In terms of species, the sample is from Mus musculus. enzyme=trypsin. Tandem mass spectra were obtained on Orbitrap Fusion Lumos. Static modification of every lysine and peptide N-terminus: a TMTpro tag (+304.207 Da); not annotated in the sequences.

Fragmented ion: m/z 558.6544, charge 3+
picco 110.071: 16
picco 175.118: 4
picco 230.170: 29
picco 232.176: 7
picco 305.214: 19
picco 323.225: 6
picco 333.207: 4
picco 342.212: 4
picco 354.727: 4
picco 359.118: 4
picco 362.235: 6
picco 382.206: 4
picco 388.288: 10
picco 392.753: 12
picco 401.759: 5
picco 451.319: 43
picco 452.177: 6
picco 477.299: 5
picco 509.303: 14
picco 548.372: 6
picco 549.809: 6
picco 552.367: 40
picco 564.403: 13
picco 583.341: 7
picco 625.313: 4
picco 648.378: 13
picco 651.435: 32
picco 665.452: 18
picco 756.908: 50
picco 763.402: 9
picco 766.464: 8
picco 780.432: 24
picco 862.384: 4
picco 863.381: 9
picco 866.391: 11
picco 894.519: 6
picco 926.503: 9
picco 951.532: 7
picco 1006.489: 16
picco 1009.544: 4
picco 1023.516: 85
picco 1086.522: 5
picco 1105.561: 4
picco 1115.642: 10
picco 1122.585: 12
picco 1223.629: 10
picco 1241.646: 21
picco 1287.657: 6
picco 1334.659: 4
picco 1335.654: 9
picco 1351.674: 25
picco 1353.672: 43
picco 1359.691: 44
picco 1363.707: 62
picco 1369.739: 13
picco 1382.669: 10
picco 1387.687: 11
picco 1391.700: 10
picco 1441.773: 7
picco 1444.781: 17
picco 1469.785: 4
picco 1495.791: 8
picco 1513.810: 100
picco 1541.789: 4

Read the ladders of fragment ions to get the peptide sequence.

From precursor m/z 558.6544 and charge 3+, the neutral mass comes to 1672.941 Da.

y ions in order from the C-terminus, measured from water plus a proton (19.018):
y1 451.319: +432.301 = K(+304.21)
y2 552.367: +101.048 = T
y3 651.435: +99.068 = V
y4 766.464: +115.029 = D
y5 894.519: +128.055 = Q
y6 1009.544: +115.025 = D
Last y -> MH+ (whole peptide): 664.40 = an unresolved gap

b ions in order from the N-terminus, measured from a proton (1.007):
b1 362.235: +361.228 = G with the terminal +304.21
b2 509.303: +147.068 = F
b4 780.432: +271.129 = a gap (could be D + R, in either order)
b6 1023.516: +243.084 = a gap (could be D + Q, or E + N, or G + W, in either order)
b7 1122.585: +99.069 = V
b8 1223.629: +101.044 = T
Step from the final b ion to the whole peptide (MH+ - H2O): 432.31 = K(+304.21)

From b 509.303, y 1009.544 and the neutral mass: 156.11 = R

Peptide: GFRDQDVTK | calculated mass: 1672.939 Da.

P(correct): 99%
Fragment annotation:
* 305.214 = tag ion
* 333.207 = b3^2+
* 359.118 = int. DQD
* 362.235 = b1
* 382.206 = b4-NH3^2+
* 451.319 = y1
* 509.303 = b2
* 552.367 = y2
* 648.378 = b3-NH3
* 651.435 = y3
* 763.402 = b4-NH3
* 766.464 = y4
* 780.432 = b4
* 894.519 = y5
* 1006.489 = b6-NH3
* 1009.544 = y6
* 1023.516 = b6
* 1105.561 = b7-NH3
* 1122.585 = b7
* 1223.629 = b8